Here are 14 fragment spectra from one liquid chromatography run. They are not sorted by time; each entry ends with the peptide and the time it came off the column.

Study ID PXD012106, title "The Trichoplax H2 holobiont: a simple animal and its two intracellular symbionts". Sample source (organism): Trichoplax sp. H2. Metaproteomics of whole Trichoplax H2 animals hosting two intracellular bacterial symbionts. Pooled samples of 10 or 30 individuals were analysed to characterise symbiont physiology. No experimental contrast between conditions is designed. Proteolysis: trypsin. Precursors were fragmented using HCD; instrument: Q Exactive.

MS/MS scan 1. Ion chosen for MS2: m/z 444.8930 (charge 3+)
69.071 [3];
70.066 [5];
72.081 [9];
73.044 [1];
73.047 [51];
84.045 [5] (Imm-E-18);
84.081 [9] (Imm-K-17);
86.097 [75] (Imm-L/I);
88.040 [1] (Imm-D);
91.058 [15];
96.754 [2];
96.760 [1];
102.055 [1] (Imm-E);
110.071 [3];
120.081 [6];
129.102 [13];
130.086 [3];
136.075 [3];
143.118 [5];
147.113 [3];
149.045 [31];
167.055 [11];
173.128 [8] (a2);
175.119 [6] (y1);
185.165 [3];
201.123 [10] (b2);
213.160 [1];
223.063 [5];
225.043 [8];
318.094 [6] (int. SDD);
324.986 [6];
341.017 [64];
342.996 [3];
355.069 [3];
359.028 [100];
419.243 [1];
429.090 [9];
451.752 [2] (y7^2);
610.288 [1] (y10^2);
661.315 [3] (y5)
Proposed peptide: ISDDIKDEIER [0.95]
RT (min): 113.9

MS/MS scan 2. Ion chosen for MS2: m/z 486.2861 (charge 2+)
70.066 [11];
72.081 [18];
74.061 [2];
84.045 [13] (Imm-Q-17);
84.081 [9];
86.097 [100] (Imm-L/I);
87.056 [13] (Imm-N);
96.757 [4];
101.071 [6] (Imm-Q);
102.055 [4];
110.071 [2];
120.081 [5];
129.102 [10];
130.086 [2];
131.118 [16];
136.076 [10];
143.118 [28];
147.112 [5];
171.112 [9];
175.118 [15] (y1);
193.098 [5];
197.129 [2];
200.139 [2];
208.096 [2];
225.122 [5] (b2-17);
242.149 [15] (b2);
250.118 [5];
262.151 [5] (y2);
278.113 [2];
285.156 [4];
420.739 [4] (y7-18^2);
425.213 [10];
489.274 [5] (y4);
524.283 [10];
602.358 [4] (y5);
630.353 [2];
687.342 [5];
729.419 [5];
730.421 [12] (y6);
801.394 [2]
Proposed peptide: LQQLNLSR [0.98]
RT (min): 101.3

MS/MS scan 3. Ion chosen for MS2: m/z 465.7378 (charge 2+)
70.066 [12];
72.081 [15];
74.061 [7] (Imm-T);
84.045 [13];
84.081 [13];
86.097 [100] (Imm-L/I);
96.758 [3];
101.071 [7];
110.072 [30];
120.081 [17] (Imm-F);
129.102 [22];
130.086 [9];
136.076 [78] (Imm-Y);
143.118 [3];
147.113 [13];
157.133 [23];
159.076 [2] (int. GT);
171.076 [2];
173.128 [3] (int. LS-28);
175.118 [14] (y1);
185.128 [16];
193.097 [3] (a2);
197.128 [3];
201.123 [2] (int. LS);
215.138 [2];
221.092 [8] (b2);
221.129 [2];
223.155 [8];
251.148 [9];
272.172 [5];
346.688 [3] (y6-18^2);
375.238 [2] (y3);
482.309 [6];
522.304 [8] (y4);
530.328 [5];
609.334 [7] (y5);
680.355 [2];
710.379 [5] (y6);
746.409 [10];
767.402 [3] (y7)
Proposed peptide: YGTSFLSR [0.99]
RT (min): 121.4

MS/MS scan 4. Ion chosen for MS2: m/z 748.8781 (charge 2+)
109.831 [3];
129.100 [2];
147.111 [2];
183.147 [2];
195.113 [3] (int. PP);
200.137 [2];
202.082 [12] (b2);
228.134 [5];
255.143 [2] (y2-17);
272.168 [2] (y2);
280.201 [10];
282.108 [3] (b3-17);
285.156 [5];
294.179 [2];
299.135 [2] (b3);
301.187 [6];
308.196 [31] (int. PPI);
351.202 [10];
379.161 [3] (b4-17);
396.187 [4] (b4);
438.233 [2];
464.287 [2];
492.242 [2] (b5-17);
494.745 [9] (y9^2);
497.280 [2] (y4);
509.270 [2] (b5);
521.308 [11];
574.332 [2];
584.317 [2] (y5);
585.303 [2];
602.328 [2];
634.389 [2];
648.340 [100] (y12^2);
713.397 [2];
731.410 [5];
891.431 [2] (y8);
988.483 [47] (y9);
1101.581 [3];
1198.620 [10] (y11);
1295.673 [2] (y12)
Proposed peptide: SNPPIPGSYSPQPR [0.99]
RT (min): 133.4

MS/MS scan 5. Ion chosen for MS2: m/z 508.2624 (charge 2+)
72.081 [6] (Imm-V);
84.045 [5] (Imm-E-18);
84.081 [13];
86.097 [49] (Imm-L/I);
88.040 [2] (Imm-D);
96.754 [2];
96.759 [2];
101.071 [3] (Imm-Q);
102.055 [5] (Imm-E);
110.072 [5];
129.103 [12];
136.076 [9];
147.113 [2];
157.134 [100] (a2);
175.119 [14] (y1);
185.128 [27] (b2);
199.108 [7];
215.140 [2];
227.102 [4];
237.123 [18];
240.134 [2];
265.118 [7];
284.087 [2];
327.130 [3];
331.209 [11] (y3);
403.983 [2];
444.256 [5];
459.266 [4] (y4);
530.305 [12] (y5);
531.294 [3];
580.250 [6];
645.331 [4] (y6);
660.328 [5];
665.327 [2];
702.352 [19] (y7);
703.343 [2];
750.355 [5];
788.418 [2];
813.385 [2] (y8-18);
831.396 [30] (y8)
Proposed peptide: AIEGDAQGVR [0.99]
RT (min): 50.3

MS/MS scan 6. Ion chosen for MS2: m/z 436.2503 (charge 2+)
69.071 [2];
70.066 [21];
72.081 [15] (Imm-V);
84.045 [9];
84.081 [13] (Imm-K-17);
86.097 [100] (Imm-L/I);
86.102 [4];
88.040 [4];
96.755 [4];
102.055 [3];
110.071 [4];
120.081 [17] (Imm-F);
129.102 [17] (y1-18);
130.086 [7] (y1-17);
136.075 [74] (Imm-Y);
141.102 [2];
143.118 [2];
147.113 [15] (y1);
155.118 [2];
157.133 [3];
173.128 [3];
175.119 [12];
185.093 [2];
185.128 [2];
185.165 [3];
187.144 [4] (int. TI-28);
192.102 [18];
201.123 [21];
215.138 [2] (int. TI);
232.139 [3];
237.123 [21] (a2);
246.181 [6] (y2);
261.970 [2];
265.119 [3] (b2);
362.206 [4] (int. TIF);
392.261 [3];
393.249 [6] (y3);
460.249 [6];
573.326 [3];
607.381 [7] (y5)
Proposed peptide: YTTIFVK [0.90]
RT (min): 130.8

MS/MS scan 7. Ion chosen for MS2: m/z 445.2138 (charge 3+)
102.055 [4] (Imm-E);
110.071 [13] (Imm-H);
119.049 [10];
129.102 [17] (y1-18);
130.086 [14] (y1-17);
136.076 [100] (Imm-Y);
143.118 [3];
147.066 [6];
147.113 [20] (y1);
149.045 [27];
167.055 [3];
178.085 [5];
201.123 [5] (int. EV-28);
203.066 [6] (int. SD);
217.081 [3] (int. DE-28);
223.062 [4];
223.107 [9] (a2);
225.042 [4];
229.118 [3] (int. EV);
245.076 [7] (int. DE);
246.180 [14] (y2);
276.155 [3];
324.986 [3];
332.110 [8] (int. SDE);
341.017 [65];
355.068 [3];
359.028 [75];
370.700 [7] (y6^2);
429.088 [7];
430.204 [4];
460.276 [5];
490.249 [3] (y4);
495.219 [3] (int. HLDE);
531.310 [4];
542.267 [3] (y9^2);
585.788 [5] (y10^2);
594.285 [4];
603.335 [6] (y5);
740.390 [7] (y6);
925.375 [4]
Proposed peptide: YSDEVHLDEVK [0.99]
RT (min): 100.1

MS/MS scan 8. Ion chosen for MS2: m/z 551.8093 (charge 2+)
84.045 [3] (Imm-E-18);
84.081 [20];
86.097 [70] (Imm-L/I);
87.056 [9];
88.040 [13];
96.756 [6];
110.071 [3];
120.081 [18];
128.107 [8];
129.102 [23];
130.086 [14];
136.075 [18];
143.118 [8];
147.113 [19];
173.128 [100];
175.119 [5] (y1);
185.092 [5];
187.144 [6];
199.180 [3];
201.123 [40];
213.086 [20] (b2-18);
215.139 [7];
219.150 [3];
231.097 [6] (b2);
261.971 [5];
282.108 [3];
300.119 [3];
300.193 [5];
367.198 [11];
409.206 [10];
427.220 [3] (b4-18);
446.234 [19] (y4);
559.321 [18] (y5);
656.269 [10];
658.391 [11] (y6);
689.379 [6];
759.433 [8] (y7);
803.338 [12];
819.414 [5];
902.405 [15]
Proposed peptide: ETLTVLPSSR [0.99]
Probably mixed in: SIVFC(cam)EYGK [z=2] - y1 at 147.113, b2 at 201.123, b3 at 300.193, y3 at 367.198, y5 at 656.269, y6 at 803.338, y7 at 902.405
RT (min): 142.2

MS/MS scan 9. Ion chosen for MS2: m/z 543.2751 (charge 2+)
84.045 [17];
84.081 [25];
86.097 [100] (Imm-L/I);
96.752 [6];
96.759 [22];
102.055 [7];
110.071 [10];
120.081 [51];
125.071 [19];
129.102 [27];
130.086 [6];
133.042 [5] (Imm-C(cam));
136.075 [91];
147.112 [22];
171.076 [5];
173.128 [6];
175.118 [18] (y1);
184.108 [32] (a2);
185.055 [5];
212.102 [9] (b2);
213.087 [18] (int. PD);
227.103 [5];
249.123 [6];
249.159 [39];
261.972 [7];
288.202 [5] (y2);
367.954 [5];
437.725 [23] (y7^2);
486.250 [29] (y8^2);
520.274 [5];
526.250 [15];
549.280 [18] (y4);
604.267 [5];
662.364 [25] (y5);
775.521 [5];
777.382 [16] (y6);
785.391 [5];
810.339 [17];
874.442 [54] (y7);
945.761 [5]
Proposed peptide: NPPDITC(cam)LR [0.99]
RT (min): 129.1

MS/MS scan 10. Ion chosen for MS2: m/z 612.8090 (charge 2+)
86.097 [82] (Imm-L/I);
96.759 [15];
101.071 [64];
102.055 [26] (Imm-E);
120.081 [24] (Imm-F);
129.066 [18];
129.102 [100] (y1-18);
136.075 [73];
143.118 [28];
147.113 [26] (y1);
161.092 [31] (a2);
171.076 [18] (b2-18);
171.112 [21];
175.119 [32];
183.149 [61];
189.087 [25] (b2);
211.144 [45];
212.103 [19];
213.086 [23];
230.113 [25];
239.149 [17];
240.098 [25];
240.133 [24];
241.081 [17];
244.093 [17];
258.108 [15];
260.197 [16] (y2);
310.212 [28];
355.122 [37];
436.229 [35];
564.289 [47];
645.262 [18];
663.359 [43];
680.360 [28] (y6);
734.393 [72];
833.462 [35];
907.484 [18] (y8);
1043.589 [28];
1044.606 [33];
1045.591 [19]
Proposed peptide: TSENIFTGDIK [0.99]
Probably mixed in: QENYQKPLVAVQFNR [z=3] - y1 at 175.119, b2 at 258.108, y3 at 436.229, y4 at 564.289, y5 at 663.359, y6 at 734.393, y7 at 833.462
RT (min): 154.6

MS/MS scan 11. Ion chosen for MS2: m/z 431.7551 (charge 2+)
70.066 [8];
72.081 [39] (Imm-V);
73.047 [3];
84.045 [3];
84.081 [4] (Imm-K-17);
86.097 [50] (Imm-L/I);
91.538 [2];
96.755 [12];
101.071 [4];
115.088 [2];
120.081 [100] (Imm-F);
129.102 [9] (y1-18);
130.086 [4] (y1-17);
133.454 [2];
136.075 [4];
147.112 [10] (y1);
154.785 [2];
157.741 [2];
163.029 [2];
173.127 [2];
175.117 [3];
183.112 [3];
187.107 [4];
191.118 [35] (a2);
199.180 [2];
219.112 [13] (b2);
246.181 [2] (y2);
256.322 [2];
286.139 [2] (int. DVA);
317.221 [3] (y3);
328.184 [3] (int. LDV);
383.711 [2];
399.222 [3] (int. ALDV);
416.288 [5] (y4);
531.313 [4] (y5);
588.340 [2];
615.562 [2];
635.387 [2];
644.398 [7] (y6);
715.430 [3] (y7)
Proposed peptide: FALDVAVK [0.99]
RT (min): 178.9

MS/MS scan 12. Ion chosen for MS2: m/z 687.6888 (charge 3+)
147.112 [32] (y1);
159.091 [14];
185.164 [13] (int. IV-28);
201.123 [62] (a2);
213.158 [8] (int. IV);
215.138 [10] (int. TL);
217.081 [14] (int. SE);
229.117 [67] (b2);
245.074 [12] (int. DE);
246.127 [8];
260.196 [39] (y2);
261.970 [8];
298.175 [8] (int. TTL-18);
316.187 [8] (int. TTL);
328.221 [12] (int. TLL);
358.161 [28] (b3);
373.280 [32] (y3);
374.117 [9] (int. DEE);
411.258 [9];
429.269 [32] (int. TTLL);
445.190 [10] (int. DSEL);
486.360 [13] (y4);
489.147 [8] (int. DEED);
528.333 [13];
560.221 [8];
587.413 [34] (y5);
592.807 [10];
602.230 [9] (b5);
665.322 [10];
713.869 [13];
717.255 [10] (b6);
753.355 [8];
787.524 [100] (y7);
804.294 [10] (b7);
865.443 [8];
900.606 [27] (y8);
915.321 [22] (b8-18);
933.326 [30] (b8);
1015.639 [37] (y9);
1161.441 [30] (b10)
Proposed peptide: LDEEDDSELDIVTTLLIK [0.99]
RT (min): 403.0

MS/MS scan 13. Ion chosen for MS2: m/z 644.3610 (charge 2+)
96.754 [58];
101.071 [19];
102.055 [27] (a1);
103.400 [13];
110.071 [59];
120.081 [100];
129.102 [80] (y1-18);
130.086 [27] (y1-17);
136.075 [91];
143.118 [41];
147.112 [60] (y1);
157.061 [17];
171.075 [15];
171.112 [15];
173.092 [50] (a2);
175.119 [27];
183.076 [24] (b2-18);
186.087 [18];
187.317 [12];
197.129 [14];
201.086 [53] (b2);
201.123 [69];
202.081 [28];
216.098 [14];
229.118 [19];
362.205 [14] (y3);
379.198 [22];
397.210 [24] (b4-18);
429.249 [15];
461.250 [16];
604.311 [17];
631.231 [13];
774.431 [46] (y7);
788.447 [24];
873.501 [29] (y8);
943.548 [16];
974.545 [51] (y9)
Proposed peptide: EALTVIADITNK [0.99]
RT (min): 226.9

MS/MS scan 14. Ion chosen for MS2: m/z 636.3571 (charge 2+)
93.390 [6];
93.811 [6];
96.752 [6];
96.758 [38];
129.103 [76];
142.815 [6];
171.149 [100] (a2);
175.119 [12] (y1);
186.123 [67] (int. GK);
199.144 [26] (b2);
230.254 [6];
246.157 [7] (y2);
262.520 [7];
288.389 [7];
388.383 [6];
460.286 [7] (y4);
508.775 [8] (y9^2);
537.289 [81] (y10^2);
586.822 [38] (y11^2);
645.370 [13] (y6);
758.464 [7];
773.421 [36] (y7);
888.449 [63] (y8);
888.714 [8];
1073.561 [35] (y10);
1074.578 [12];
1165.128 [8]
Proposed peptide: VVGKDQGQTLAR [0.99]
RT (min): 43.9